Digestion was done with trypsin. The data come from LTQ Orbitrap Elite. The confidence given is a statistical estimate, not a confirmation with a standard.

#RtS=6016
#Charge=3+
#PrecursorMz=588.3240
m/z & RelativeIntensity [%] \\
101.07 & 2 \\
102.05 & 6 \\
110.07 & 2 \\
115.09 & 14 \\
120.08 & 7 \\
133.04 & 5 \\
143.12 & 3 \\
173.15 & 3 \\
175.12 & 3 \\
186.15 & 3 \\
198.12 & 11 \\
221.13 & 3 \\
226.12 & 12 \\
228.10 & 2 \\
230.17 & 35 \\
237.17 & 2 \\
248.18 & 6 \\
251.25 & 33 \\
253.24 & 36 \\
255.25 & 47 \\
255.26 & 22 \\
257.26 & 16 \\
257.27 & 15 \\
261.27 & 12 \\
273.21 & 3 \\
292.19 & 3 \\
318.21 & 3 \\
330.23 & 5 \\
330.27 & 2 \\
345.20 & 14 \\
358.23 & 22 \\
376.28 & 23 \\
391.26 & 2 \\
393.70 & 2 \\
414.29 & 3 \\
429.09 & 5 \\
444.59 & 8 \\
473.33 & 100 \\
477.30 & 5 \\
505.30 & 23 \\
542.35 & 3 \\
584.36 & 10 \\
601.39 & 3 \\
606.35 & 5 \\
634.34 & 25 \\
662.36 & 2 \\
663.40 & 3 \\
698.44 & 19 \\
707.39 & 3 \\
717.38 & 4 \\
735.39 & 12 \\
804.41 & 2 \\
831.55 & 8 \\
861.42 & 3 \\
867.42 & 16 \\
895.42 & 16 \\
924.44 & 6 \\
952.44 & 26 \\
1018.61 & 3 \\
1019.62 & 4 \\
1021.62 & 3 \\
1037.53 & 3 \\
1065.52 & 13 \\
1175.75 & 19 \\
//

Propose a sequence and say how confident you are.
- [TMT6plex]-QFETC[Carbamidomethyl]GIPQPK[TMT6plex] (almost certain, 99%)

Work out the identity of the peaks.
101.07 -> immonium Q, 102.05 -> immonium E, 120.08 -> immonium F, 133.04 -> immonium C(cam), 198.12 -> int(PQ-28), 226.12 -> int(PQ), 230.17 -> tag ion, 237.17 -> y2(2+), 330.23 -> a1, 358.23 -> b1, 376.28 -> y1, 473.33 -> y2, 477.30 -> a2, 505.30 -> b2, 584.36 -> y3-17, 601.39 -> y3, 606.35 -> a3, 634.34 -> b3, 698.44 -> y4, 707.39 -> a4, 717.38 -> b4-18, 735.39 -> b4, 867.42 -> a5, 895.42 -> b5, 924.44 -> a6, 952.44 -> b6, 1037.53 -> a7, 1065.52 -> b7

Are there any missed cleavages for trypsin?
No missed cleavages.

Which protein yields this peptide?
trypsin (A0A3Q2EB49), residues 382 to 392.